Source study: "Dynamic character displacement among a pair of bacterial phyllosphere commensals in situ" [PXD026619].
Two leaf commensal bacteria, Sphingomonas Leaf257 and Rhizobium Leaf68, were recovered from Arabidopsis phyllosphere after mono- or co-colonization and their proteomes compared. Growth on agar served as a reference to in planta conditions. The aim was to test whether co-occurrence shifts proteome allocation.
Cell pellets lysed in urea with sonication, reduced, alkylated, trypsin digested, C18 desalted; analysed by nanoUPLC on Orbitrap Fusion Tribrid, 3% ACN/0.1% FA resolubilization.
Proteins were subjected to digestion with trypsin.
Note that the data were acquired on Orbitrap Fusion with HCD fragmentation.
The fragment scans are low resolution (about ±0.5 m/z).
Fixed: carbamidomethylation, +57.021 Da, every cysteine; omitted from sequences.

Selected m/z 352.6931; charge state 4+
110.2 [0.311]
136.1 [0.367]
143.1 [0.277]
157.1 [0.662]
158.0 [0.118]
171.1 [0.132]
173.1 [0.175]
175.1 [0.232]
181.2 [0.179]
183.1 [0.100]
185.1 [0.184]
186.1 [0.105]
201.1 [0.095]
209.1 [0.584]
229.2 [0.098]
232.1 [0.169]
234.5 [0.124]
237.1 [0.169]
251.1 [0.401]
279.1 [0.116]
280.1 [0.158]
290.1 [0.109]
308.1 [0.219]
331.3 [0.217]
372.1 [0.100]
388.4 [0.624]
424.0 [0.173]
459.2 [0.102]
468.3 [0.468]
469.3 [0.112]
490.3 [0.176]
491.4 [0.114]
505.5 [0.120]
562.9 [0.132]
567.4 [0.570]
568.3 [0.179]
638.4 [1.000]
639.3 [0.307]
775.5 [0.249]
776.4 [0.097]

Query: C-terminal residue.
Arginine (R)

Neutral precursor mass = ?
It comes to 1406.743 Da, via (m/z − 1.00728) × 4.

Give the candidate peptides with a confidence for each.
1. VALDYAHAVHVGR (confidence 99%)

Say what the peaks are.
y1 at 175.1, y2 at 232.1, y3 at 331.3, y4 at 468.3, y5 at 567.4, y6 at 638.4, y7 at 775.5, y7²⁺ at 388.4, y8²⁺ at 424.0, y9²⁺ at 505.5, y10²⁺ at 562.9, b2 at 171.1, y1-H2O at 157.1, b6-H2O²⁺ at 308.1, a2 at 143.1, imm. H at 110.2, imm. Y at 136.1, y4 M+1 at 469.3, y5 M+1 at 568.3, y6 M+1 at 639.3, y7 M+1 at 776.4

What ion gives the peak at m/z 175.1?
Assignment for m/z 175.1: y1, i.e. the last residue (R), charge 1+.

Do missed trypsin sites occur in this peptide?
The peptide contains none.

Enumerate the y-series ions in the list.
y1, y2, y3, y4, y5, y6, y7, y8, y9 and y10.

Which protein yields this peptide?
L,D-transpeptidase family protein (N4G62_02930, A0ABU5LM22, Sphingomonas sanguinis), residues 118 to 130 (not unique: other genes encoding it, 5).